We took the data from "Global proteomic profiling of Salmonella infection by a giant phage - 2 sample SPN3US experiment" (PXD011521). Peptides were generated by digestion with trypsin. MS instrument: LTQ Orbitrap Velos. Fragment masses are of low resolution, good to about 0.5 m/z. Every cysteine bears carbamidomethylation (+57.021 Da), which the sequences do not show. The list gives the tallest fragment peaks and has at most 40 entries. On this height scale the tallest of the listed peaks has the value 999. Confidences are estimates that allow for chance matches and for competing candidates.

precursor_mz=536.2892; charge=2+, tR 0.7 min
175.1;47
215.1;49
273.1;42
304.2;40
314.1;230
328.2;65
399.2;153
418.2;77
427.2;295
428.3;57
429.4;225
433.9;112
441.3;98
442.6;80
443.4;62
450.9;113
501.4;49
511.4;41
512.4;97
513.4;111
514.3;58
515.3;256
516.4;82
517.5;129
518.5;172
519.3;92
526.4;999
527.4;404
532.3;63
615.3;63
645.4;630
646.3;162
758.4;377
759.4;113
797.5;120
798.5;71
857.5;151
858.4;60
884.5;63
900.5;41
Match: VDVLINNER (very high, 99%)
Formula: C45H78N14O16
Mass error: -7.6 ppm
Share of listed intensity explained: 50%
Bond coverage: 7 of 8
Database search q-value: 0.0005
Residues the ladder does not order: V1-D2
Fragment matches: 175.1 -> y1, 304.2 -> y2, 418.2 -> y3, 532.3 -> y4, 645.4 -> y5, 758.4 -> y6, 857.5 -> y7, 429.4 -> y7^2+, 215.1 -> b2, 314.1 -> b3, 427.2 -> b4, 515.3 -> y4-17, 399.2 -> a4, 428.3 -> b4 isotope, 516.4 -> y4-17 isotope, 646.3 -> y5 isotope, 759.4 -> y6 isotope, 858.4 -> y7 isotope